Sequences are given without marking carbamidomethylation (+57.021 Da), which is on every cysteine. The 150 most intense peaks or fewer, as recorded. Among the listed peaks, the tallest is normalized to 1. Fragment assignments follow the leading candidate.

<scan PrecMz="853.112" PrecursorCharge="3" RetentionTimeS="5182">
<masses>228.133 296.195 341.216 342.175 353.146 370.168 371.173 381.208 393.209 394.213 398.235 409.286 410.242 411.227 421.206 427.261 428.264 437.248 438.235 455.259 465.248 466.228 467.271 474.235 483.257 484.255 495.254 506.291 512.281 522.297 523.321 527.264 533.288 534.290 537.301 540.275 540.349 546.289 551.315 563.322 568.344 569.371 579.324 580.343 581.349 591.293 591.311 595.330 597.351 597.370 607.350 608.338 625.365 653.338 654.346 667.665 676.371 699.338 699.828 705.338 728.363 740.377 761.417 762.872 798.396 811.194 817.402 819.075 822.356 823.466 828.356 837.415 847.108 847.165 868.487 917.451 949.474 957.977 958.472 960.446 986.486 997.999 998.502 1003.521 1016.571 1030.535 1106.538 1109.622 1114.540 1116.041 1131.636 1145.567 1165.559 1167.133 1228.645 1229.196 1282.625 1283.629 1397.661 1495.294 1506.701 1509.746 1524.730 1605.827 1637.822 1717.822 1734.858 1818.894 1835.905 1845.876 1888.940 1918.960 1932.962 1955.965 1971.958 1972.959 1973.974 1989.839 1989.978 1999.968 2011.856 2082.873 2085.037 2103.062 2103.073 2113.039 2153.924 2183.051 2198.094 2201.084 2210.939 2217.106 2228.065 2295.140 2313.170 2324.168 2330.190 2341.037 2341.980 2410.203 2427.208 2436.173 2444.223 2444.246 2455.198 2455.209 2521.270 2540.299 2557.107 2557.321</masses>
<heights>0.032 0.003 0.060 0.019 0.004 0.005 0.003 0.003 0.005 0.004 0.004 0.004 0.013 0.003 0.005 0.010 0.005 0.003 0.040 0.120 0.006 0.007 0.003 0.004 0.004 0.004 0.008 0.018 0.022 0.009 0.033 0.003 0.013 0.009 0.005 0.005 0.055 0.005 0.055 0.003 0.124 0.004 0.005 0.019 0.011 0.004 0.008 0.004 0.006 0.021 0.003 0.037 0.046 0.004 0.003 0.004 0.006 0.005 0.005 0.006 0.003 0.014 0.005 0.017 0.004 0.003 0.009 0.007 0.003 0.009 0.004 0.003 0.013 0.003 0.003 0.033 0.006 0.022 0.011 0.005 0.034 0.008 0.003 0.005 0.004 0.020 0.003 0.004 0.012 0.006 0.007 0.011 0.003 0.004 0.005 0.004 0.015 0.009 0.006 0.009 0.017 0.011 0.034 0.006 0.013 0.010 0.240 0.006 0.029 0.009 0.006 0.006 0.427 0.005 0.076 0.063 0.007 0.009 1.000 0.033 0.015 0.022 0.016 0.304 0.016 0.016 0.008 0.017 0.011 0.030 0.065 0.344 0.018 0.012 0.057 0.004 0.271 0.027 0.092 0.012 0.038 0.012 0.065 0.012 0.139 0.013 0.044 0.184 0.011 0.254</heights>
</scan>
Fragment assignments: 522.297 (y4), 653.338 (y5 +M), 917.451 (y7 +TY), 1030.535 (y8 +L), 1145.567 (y9 +D), 1282.625 (y10 +H), 1524.730 (y12 +QN), 762.872 (y12^2+), 1637.822 (y13 +I), 1734.858 (y14 +P), 1835.905 (y15 +T), 1932.962 (y16 +P), 1989.978 (y17 +G), 2103.073 (y18 +L), 2217.106 (y19 +N), 2330.190 (y20 +L), 2444.246 (y21 +N), 228.133 (b2 +IN), 341.216 (b3 +L), 455.259 (b4 +N), 568.344 (b5 +L), 625.365 (b6 +G), 823.466 (b8 +PT), 798.396 (y6-H2O), 1506.701 (y12-H2O), 1717.822 (y14-NH3), 1818.894 (y15-NH3), 957.977 (y16-H2O^2+), 1971.958 (y17-H2O), 986.486 (y17-H2O^2+), 2085.037 (y18-H2O), 2313.170 (y20-NH3), 2427.208 (y21-NH3), 437.248 (b4-H2O), 438.235 (b4-NH3), 551.315 (b5-NH3), 607.350 (b6-H2O), 608.338 (b6-NH3), 1016.571 (b10-NH3), 540.349 (a5), 597.370 (a6), 847.108 (precursor-H2O^3+), 2557.321 (precursor), 342.175 (internal NLN), 398.235 (internal LNLG), 537.301 (internal PTPIQ), 654.346 (y5 13C), 958.472 (y16-H2O^2+ 13C), 1283.629 (y10 13C), 1972.959 (y17-H2O 13C), 1973.974 (y17-H2O 13C2)
Top candidate: INLNLGPTPIQNHDLTYMFLSR
Estimated probability: 99%
Modifications: none
Bond coverage: 16 of 21
Source protein: Complement C3 (A0A674B3H0)
Order not fixed by the main ion series: Q11-N12, T16-Y17, F19-R22

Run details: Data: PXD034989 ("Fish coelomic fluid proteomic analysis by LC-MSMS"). Protease: trypsin. Source instrument: timsTOF Pro.